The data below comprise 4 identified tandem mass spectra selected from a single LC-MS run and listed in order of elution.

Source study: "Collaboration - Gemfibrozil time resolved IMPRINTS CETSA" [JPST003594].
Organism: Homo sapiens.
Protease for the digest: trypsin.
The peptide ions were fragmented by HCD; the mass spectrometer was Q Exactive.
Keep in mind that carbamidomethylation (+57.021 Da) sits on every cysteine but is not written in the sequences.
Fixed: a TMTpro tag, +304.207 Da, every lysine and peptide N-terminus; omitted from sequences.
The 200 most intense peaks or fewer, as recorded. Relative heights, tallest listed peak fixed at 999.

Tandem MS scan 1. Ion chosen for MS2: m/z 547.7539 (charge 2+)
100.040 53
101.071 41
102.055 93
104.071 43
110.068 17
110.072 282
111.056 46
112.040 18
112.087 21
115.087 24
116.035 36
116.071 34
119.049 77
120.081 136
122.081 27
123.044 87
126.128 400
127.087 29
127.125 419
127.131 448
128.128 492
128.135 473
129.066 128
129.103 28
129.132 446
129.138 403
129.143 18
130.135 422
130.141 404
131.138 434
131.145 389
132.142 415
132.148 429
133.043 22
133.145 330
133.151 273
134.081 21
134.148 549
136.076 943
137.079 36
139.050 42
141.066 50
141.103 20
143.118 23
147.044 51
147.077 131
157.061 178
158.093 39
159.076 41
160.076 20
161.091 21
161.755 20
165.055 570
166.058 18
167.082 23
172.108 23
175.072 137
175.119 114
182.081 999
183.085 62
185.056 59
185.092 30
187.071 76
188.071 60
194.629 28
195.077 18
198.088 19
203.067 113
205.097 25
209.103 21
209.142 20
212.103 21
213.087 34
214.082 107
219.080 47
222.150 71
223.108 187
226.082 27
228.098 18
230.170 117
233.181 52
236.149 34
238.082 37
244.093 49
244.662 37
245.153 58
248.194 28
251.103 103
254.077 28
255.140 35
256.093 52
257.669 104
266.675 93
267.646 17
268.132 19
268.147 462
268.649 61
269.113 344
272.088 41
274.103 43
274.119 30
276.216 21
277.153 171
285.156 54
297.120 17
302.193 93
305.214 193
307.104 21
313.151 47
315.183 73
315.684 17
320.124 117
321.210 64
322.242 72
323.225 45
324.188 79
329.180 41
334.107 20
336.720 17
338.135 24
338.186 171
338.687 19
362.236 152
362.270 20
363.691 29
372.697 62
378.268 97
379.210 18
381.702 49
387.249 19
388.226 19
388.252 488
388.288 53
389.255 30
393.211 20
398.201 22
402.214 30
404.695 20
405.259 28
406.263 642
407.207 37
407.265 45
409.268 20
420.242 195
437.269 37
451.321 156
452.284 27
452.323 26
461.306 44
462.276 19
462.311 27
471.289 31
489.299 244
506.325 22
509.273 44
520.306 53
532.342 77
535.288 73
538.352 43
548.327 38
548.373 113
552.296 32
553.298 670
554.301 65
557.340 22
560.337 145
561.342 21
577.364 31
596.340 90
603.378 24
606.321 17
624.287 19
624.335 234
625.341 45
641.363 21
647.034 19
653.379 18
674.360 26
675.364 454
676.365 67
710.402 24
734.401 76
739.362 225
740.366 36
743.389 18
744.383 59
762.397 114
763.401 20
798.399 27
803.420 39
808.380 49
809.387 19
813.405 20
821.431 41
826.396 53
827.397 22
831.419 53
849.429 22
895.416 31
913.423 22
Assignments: y1 (182.081) | y2 (269.113) | b1 (406.263) | b2 (553.298) | b3 (624.335) | b4 (739.362) | b5 (826.396) | b6 (913.423) | y2-H2O (251.103) | y3-H2O (338.135) | b2-CH4SO (489.299) | b2-H2O (535.288) | b3-CH4SO (560.337) | b3-H2O (606.321) | b4-CH4SO (675.364) | b5-CH4SO (762.397) | b5-H2O (808.380) | b6-CH4SO (849.429) | b6-H2O (895.416) | a1 (378.268) | a3 (596.340) | a5 (798.399) | int ADS-H2O (256.093) | int ADS (274.103) | int M[Oxidation]AD (334.107) | immonium Y (136.076) | whole tag (305.214) | tag reporter (126.128) | tag reporter (127.125) | tag reporter (127.131) | tag reporter (128.128) | tag reporter (128.135) | tag reporter (129.132) | tag reporter (129.138) | tag reporter (129.143) | tag reporter (130.135) | tag reporter (130.141) | tag reporter (131.138) | tag reporter (131.145) | tag reporter (132.142) | tag reporter (132.148) | tag reporter (133.145) | tag reporter (133.151) | tag reporter (134.148) | immonium Y isotope (137.079) | y1 isotope (183.085) | b1 isotope (407.265) | b2 isotope (554.301) | b3-CH4SO isotope (561.342) | b3 isotope (625.341) | b4-CH4SO isotope (676.365) | b4 isotope (740.366) | b5-CH4SO isotope (763.401) | b5-H2O isotope (809.387) | b5 isotope (827.397)
Peptide matches:
1. TM[Oxidation]ADSSY, almost certain

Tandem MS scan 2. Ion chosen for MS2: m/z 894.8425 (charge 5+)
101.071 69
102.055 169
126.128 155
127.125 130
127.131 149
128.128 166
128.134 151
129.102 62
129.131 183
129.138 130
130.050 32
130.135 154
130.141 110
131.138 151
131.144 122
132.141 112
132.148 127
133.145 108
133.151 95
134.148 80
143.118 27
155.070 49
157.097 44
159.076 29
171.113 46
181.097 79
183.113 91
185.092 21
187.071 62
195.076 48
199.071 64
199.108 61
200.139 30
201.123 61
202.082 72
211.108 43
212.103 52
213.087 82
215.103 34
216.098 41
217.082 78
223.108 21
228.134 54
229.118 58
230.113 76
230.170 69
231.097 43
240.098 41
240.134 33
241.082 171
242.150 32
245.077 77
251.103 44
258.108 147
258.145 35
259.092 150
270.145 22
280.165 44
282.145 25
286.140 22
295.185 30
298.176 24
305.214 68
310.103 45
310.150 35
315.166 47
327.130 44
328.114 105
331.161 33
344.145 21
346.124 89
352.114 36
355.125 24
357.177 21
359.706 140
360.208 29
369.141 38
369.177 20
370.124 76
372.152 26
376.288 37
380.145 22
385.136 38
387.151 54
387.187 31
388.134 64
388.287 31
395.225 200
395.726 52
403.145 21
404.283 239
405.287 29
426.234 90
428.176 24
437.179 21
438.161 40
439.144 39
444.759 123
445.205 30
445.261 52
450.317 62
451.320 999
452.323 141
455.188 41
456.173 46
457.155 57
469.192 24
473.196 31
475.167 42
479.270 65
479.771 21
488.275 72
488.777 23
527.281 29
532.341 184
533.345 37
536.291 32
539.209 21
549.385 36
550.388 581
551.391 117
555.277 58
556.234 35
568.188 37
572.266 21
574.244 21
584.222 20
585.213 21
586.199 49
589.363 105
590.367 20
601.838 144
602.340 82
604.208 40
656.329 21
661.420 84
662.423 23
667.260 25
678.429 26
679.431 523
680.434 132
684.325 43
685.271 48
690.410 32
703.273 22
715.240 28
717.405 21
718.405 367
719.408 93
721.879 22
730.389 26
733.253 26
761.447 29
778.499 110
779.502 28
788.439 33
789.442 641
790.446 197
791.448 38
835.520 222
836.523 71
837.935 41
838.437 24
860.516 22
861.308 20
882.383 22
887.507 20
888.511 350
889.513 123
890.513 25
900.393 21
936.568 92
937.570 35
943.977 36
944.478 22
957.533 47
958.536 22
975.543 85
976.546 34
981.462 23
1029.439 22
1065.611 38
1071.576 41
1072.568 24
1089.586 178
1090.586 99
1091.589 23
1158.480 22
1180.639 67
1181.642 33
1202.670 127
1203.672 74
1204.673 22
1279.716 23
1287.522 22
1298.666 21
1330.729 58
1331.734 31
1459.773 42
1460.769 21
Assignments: y1 (451.320) | y2 (550.388) | y3 (679.431) | y4 (778.499) | y5 (835.520) | y6 (936.568) | y7 (1065.611) | y8 (1180.639) | y9 (1279.716) | b1 (404.283) | b2 (532.341) | b3 (589.363) | b4 (718.405) | b5 (789.442) | b6 (888.511) | b7 (975.543) | b8 (1089.586) | b9 (1202.670) | b10 (1330.729) | b11 (1459.773) | y3-H2O (661.420) | b7-H2O (957.533) | b8-H2O (1071.576) | a1 (376.288) | a4 (690.410) | a5 (761.447) | a6 (860.516) | int GV-CO (129.102) | int AV-CO (143.118) | int GV (157.097) | int TG (159.076) | int AV (171.113) | int TP-H2O (181.097) | int TV-H2O (183.113) | int GE (187.071) | int ES-H2O (199.071) | int TP (199.108) | int NI-CO (200.139) | int TV (201.123) | int SN (202.082) | int EV-H2O (211.108) | int TQ-H2O (212.103) | int ET-H2O (213.087) | int VD (215.103) | int NT (216.098) | int ES (217.082) | int NI (228.134) | int EV (229.118) | int TQ (230.113) | int ET (231.097) | int QE-H2O (240.098) | int AVS-H2O (240.134) | int EE-H2O (241.082) | int IQ (242.150) | int DE (245.077) | int QE (258.108) | int AVS (258.145) | int EE (259.092) | int PTV-H2O (280.165) | int GVE (286.140) | int PTV (298.176) | int SNI (315.166) | int EES-H2O (328.114) | int TQT (331.161) | int EVD (344.145) | int EES (346.124) | int VQE (357.177) | int QEE-H2O (369.141) | int EEE-H2O (370.124) | int QEN (372.152) | int QEE (387.151) | int EAVS (387.187) | int EEE (388.134) | int DETG (403.145) | int PTVQ (426.234) | int NTQT (445.205) | int QENT (473.196) | int EESE (475.167) | int PTVQE (555.277) | immonium Q (101.071) | immonium E (102.055) | whole tag (305.214) | tag reporter (126.128) | tag reporter (127.125) | tag reporter (127.131) | tag reporter (128.128) | tag reporter (128.134) | tag reporter (129.131) | tag reporter (129.138) | tag reporter (130.135) | tag reporter (130.141) | tag reporter (131.138) | tag reporter (131.144) | tag reporter (132.141) | tag reporter (132.148) | tag reporter (133.145) | tag reporter (133.151) | tag reporter (134.148) | b1 isotope (405.287) | y1 isotope (452.323) | b2 isotope (533.345) | y2 isotope (551.391) | b3 isotope (590.367) | y3-H2O isotope (662.423) | y3 isotope (680.434) | b4 isotope (719.408) | y4 isotope (779.502) | b5 isotope (790.446) | b5 2nd isotope (791.448) | y5 isotope (836.523) | b6 isotope (889.513) | b6 2nd isotope (890.513) | y6 isotope (937.570) | b7-H2O isotope (958.536) | b7 isotope (976.546) | b8 isotope (1090.586) | b8 2nd isotope (1091.589) | y8 isotope (1181.642) | b9 isotope (1203.672) | b9 2nd isotope (1204.673) | b10 isotope (1331.734) | b11 isotope (1460.769)
Peptide matches:
1. VQGEAVSNIQENTQTPTVQEESEEEEVDETGVEVK at M+1, almost certain

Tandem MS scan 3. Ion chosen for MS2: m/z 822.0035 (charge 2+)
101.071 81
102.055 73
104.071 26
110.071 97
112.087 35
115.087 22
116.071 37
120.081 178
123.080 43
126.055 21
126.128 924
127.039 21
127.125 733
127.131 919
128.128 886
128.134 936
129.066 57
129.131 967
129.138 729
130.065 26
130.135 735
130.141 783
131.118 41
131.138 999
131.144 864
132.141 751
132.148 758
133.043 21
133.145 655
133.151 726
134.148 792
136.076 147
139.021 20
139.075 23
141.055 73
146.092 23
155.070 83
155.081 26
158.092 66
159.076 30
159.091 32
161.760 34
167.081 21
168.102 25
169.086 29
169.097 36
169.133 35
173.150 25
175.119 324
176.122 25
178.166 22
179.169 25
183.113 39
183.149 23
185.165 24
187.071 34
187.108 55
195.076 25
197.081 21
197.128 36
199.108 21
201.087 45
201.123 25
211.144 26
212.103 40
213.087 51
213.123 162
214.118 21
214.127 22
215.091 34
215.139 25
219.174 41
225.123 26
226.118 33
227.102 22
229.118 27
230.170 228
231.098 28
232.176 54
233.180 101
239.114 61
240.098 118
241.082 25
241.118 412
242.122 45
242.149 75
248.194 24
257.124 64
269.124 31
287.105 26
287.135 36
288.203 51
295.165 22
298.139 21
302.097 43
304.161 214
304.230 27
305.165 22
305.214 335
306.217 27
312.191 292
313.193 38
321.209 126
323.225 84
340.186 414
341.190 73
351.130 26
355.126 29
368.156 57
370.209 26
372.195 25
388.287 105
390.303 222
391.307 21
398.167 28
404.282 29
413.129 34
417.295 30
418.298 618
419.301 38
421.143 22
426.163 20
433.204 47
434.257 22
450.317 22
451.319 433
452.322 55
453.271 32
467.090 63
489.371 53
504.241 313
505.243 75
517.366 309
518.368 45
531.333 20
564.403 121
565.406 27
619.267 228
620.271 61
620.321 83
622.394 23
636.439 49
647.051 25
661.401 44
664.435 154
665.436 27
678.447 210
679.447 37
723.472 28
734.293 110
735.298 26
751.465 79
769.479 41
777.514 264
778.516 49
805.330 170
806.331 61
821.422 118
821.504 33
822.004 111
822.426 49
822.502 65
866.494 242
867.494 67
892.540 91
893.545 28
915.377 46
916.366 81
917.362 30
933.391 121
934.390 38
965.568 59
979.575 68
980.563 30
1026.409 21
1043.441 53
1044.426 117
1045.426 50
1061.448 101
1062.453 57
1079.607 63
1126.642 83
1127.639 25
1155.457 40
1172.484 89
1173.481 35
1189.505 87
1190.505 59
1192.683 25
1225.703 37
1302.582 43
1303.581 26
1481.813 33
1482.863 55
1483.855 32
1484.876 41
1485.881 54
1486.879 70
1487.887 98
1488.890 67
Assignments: y1 (451.319) | y2 (564.403) | y3 (678.447) | y4 (777.514) | y5 (892.540) | y6 (979.575) | y7 (1126.642) | y8 (1225.703) | b1 (418.298) | b2 (517.366) | b3 (664.435) | b4 (751.465) | b5 (866.494) | b6 (965.568) | b7 (1079.607) | b8 (1192.683) | a1 (390.303) | a2 (489.371) | a3 (636.439) | a4 (723.472) | p++ (822.004) | immonium F (120.081) | whole tag (305.214) | tag reporter (126.128) | tag reporter (127.125) | tag reporter (127.131) | tag reporter (128.128) | tag reporter (128.134) | tag reporter (129.131) | tag reporter (129.138) | tag reporter (130.135) | tag reporter (130.141) | tag reporter (131.138) | tag reporter (131.144) | tag reporter (132.141) | tag reporter (132.148) | tag reporter (133.145) | tag reporter (133.151) | tag reporter (134.148) | whole tag isotope (306.217) | a1 isotope (391.307) | b1 isotope (419.301) | y1 isotope (452.322) | b2 isotope (518.368) | y2 isotope (565.406) | b3 isotope (665.436) | y3 isotope (679.447) | y4 isotope (778.516) | p++ isotope (822.502) | b5 isotope (867.494) | y5 isotope (893.545) | y7 isotope (1127.639)
Peptide matches:
1. LVFSN[Deamidated]VNLK, almost certain

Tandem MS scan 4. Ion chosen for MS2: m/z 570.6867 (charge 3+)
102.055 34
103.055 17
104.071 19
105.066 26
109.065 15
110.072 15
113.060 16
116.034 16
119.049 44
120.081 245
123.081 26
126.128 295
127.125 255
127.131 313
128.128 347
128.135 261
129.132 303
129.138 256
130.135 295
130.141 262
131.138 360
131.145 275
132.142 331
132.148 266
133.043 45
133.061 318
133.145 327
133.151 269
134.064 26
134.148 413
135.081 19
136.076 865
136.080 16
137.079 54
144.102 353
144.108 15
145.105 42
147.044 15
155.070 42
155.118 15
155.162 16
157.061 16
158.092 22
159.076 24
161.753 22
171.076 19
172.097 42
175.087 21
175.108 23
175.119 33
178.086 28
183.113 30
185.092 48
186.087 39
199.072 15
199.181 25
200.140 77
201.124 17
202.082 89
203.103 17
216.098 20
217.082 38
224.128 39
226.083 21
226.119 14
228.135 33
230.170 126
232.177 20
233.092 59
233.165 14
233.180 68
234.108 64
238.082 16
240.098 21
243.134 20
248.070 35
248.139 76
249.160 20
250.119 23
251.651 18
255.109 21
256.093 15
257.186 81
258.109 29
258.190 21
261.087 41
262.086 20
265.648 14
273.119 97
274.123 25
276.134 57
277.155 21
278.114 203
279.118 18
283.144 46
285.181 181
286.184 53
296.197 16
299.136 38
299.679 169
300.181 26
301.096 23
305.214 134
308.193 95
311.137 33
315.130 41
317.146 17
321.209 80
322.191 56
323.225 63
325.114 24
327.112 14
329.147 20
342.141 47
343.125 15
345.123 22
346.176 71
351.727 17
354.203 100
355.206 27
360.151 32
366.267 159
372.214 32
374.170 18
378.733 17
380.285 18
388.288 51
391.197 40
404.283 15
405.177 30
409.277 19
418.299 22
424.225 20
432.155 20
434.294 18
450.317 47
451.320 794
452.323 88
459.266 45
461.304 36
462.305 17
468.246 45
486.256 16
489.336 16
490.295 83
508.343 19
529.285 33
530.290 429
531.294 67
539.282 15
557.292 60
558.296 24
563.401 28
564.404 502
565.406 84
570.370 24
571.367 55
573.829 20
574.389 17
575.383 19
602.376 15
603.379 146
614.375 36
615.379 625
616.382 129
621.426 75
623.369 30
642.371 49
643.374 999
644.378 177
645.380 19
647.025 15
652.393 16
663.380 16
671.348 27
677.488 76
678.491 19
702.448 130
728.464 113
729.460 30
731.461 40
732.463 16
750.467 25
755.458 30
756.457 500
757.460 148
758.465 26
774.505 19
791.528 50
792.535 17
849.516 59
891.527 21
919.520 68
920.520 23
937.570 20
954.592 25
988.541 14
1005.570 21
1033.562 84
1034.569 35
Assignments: y1 (451.320) | y2 (564.404) | y3 (677.488) | y4 (791.528) | y5 (954.592) | b2 (530.290) | b3 (643.374) | b4 (756.457) | b5 (919.520) | b6 (1033.562) | y1-NH3 (434.294) | y4-NH3 (774.505) | y5-NH3 (937.570) | a3 (615.379) | a4 (728.464) | a5 (891.527) | a6 (1005.570) | int NL-CO (200.140) | int NL (228.135) | int IY-CO (249.160) | int YN-CO (250.119) | int IY (277.155) | int YN (278.114) | int IYN (391.197) | immonium Y (136.076) | whole tag (305.214) | tag reporter (126.128) | tag reporter (127.125) | tag reporter (127.131) | tag reporter (128.128) | tag reporter (128.135) | tag reporter (129.132) | tag reporter (129.138) | tag reporter (130.135) | tag reporter (130.141) | tag reporter (131.138) | tag reporter (131.145) | tag reporter (132.142) | tag reporter (132.148) | tag reporter (133.145) | tag reporter (133.151) | tag reporter (134.148) | immonium Y isotope (137.079) | int YN isotope (279.118) | y1 isotope (452.323) | b2 isotope (531.294) | y2 isotope (565.406) | a3 isotope (616.382) | b3 isotope (644.378) | b3 2nd isotope (645.380) | y3 isotope (678.491) | a4 isotope (729.460) | b4 isotope (757.460) | b4 2nd isotope (758.465) | y4 isotope (792.535) | b5 isotope (920.520) | b6 isotope (1034.569)
Peptide matches:
1. D[Dehydrated]QLIYNLLK, highly likely